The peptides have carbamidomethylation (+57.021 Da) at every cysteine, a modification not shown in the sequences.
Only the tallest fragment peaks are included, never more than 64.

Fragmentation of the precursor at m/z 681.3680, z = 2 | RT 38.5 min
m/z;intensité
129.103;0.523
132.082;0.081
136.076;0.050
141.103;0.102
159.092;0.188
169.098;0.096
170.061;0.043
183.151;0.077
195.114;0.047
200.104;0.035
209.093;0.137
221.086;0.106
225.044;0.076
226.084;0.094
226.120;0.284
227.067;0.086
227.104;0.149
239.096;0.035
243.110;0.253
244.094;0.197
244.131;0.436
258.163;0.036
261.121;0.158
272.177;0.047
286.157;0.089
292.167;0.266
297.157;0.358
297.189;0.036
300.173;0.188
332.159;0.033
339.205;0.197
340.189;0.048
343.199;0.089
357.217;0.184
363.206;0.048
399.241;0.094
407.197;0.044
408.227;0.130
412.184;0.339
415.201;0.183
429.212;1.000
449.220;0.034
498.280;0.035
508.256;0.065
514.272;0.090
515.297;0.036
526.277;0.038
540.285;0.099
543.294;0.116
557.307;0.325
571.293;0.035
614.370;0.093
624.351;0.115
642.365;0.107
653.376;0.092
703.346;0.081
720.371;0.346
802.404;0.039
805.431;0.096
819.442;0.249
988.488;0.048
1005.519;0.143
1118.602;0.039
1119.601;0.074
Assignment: KDLWVYKPAQN [near certain]
Modified residues: none
Molecular formula: C64H96N16O17
Mass error: +5.5 ppm
Bond coverage: 8 of 10
Organism: Homo sapiens
Stretches of unproven order: K1-D2, Q10-N11
Marked peaks:
136.076 → immonium Y
141.103 → internal PA-CO
159.092 → immonium W
169.098 → internal PA
200.104 → internal AQ
226.120 → b2-H2O
227.104 → b2-NH3
243.110 → y2-H2O
244.094 → y2-NH3
244.131 → b2
258.163 → internal WV-CO
261.121 → y2
272.177 → internal LW-CO
286.157 → internal WV
292.167 → internal YK
297.157 → internal PAQ
300.173 → internal LW
332.159 → y3
339.205 → b3-H2O
340.189 → b3-NH3
357.217 → b3
399.241 → internal LWV
412.184 → y4-NH3
415.201 → internal DLW
429.212 → y4
449.220 → internal WVY
514.272 → internal DLWV
515.297 → a4
540.285 → y5-NH3
543.294 → b4
557.307 → y5
614.370 → a5
624.351 → b5-H2O
642.365 → b5
703.346 → y6-NH3
720.371 → y6
805.431 → b6
819.442 → y7
988.488 → y8-NH3
1005.519 → y8
1118.602 → y9

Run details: The sample comes from Homo sapiens. Precursors were fragmented using HCD.